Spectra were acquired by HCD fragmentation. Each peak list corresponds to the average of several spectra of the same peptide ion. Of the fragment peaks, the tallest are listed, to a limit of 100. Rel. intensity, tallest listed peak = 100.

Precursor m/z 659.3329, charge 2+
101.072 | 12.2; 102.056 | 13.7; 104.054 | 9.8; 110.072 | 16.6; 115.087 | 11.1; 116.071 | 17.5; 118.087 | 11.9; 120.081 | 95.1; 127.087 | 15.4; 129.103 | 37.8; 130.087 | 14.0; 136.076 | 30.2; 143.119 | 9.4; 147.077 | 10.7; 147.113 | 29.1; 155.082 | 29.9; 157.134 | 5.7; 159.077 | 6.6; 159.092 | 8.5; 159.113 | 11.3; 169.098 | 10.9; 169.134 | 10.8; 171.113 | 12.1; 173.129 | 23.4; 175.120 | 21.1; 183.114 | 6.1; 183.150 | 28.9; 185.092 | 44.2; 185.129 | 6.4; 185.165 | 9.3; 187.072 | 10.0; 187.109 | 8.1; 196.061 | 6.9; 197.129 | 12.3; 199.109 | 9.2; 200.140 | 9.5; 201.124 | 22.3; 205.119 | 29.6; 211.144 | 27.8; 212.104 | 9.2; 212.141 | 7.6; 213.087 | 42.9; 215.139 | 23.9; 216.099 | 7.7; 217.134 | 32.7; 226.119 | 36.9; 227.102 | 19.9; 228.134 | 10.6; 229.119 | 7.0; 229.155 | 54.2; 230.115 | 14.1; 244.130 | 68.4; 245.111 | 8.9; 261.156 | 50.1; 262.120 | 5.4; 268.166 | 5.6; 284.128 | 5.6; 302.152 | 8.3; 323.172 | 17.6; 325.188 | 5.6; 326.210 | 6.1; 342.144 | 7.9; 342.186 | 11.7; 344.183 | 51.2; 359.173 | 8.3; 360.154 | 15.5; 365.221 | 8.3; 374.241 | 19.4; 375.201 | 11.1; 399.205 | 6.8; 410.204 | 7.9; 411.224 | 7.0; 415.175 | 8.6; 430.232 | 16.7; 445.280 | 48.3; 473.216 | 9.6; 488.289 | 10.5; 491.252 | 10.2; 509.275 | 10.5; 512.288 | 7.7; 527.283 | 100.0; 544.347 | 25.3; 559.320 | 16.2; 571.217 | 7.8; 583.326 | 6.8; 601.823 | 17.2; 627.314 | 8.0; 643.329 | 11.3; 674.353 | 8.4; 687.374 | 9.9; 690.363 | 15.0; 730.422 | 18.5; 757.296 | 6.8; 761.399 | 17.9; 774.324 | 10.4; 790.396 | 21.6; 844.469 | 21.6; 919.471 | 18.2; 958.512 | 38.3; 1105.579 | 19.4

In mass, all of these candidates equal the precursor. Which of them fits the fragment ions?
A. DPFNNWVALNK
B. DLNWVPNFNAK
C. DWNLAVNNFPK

A, which is DPFNNWVALNK.

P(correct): 0.99
Marked peaks:
147.11 → y1
261.16 → y2
374.24 → y3
445.28 → y4
544.35 → y5
730.42 → y6
844.47 → y7
958.51 → y8
1105.58 → y9
601.82 → y10(2+)
213.09 → b2
360.15 → b3
774.32 → b6
129.10 → y1-H2O
130.09 → y1-NH3
244.13 → y2-NH3
342.14 → b3-H2O
571.22 → b5-NH3
757.30 → b6-NH3
185.09 → a2
359.17 → int(PFN)
415.18 → int(NNW)
473.22 → int(PFNN)
120.08 → Imm-F
159.09 → Imm-W